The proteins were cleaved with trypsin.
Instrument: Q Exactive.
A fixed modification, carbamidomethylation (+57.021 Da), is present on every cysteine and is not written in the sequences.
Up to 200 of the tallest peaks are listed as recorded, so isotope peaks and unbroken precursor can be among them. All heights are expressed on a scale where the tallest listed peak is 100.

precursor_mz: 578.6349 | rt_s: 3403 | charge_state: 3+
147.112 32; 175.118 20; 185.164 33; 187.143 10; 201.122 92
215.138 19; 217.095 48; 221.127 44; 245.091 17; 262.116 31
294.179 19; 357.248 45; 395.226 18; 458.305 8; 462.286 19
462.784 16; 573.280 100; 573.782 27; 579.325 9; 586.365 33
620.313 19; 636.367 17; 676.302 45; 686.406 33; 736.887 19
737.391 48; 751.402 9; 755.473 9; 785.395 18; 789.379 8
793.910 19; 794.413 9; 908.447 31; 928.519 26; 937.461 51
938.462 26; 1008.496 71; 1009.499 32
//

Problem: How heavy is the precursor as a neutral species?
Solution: From (m/z − 1.00728) × 3 we get 1732.883 Da.

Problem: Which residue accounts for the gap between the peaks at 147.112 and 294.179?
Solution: The gap is 147.067, which matches phenylalanine (F), residue mass 147.068.

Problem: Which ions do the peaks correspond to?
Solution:
y1+ 147.112
y2+ 294.179
y3+ 395.226
y5+ 636.367
y6+ 751.402
y8+ 937.461
y9+ 1008.496
y10++ 573.280
y13++ 736.887
y14++ 793.910
b2+ 262.116
b2-NH3+ 245.091
int TL-CO 187.143
int TL 215.138
y10++ 13C 573.782
y14++ 13C 794.413
y8+ 13C 938.462
y9+ 13C 1009.499

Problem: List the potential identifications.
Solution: FNTLLHAADDLQTFK, 0.99

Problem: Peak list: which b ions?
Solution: b2.

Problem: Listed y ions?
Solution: y1, y2, y3, y5, y6, y8, y9, y10, y13 and y14.